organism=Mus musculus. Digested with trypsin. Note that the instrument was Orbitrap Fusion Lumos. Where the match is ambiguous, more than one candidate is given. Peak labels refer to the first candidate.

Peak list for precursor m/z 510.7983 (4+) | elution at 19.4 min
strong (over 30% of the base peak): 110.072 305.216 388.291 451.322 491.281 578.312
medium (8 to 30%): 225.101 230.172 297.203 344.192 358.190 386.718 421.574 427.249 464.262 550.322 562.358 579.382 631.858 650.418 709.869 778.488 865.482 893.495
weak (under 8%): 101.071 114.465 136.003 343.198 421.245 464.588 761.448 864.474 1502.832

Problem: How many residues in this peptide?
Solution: It has 10 residues.

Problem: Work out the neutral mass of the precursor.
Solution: Neutral mass: 2039.164 Da; formula: (m/z − 1.00728) × 4.

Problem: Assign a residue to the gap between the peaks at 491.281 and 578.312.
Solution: The two peaks differ by 87.031; this matches serine (S), residue mass 87.032.

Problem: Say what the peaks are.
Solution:
immonium Q 101.071
immonium H 110.072
int(SH) 225.101
whole tag 305.216
b(4)++ 358.190
b(6)+++ 421.574
y(1) 451.322
b(7)+++ 464.262
b(2) 491.281
a(3) 550.322
y(2)-NH3 562.358
b(3) 578.312
y(2) 579.382
b(6)++ 631.858
y(3) 650.418
y(4)-NH3 761.448
y(4) 778.488
y(5) 893.495

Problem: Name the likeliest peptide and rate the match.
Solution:
1. (+304.21)-ADSHK(+304.21)DQAQK(+304.21)	99%